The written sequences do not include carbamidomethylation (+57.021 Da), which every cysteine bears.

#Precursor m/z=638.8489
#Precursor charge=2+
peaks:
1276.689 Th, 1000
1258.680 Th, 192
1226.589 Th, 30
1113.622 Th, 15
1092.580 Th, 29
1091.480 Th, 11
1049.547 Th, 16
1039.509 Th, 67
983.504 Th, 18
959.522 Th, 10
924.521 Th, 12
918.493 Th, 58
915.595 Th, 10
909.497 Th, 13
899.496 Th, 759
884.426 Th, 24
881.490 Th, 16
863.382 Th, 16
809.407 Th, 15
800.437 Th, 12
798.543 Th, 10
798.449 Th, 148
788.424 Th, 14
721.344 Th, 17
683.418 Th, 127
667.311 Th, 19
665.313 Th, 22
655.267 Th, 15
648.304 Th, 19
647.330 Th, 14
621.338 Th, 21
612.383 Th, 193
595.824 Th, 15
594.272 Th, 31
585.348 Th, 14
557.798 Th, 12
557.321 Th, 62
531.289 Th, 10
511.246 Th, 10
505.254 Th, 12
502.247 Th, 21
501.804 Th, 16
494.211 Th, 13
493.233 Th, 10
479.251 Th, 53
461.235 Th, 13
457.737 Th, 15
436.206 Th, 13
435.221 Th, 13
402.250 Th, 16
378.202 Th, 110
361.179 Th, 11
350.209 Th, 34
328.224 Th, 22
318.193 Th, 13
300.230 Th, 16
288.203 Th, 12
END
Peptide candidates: {"YK(hib)TDAPLNIR": "90%"}
Modified residues: hydroxyisobutyrylation on K2
Calculated mass: 1275.6823 Da
Cleavages seen: 7 of 9
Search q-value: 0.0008
Cleavage: one end was not made by the enzyme
Annotated peaks: y2 at 288.20, y3 at 402.25, y5 at 612.38, y6 at 683.42, y7 at 798.45, y8 at 899.50, y9 at 1113.62, y9(2+) at 557.32, b2 at 378.20, b3 at 479.25, b4 at 594.27, b5 at 665.31, y8-H2O at 881.49, b2-NH3 at 361.18, b3-H2O at 461.24, a2 at 350.21, precursor at 1276.69

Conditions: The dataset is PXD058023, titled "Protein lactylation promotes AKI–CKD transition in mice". Organism(s): Mus musculus. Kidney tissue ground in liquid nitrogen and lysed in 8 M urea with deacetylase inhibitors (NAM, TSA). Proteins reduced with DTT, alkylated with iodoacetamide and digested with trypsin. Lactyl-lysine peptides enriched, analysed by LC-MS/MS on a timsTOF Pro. Conditions of this sample: material: kidney. Enzymatic digestion was performed using trypsin. Instrument = timsTOF Pro. Peaks come from MaxQuant's processed lists, in which most multiply charged fragments are given as 1+.